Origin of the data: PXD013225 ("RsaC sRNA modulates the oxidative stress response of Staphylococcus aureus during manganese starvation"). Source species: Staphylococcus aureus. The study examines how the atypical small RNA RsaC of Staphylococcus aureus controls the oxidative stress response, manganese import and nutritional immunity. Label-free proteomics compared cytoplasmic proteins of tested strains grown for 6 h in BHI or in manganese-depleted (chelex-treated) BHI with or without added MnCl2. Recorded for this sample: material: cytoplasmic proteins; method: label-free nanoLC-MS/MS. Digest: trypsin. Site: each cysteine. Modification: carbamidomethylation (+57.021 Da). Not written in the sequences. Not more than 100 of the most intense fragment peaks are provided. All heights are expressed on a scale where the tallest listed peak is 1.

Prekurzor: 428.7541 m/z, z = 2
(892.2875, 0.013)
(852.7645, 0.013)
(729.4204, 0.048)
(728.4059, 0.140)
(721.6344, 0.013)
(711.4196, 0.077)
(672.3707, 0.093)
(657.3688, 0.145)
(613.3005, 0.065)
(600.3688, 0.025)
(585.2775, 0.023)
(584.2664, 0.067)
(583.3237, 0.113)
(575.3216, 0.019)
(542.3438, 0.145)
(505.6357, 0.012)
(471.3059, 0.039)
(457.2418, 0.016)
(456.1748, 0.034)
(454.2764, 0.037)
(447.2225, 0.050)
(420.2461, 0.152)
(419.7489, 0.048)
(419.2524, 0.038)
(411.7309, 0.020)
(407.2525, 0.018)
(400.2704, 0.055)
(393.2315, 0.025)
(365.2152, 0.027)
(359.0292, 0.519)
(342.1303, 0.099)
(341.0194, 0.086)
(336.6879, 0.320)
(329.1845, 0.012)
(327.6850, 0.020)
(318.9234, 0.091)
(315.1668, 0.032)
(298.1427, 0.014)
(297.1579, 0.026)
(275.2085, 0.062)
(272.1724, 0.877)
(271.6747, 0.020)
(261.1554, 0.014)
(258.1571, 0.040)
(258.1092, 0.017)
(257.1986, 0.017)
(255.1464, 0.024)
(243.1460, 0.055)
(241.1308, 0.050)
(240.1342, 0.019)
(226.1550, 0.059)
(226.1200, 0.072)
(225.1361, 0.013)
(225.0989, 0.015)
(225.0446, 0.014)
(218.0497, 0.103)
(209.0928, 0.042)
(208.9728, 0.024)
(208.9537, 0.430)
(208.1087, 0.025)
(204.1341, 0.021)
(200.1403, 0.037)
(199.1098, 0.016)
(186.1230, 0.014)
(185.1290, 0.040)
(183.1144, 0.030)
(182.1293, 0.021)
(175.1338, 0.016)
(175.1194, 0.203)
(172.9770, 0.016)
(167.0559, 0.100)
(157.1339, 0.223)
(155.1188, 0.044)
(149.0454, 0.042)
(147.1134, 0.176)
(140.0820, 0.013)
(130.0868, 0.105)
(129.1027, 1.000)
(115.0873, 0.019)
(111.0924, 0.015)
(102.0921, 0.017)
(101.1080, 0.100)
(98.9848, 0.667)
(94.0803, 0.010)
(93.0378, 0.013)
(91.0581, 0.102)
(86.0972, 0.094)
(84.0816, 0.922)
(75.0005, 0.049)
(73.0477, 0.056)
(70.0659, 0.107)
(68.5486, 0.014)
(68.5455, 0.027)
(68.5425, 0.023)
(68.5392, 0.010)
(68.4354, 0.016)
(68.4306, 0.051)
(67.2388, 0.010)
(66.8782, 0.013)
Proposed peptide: KADAAPKR
Probability: 85%
Other contenders: KADAAKPR, probability 5%
The order of two neighbouring residues is in doubt.
Modified residues: none
Chemical formula: C36H65N13O11
Intensity explained: 25%
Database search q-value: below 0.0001
Protein match: Large ribosomal subunit protein uL3 (rplC, P60448)
Protein positions: 79-86
Species: Staphylococcus aureus
Neutral mass: 855.494 Da
Marked peaks for the leading candidate: 175.1194 is y1+; 400.2704 is y3+; 471.3059 is y4+; 542.3438 is y5+; 271.6747 is y5++; 657.3688 is y6+; 329.1845 is y6++; 728.4059 is y7+; 200.1403 is b2+; 315.1668 is b3+; 457.2418 is b5+; 454.2764 is y4-NH3+; 182.1293 is b2-H2O+; 183.1144 is b2-NH3+; 297.1579 is b3-H2O+; 298.1427 is b3-NH3+; 101.1080 is a1+; 419.7489 is parent-H2O++; 420.2461 is parent-NH3++; 70.0659 is imm(P); 84.0816 is imm(K-NH3)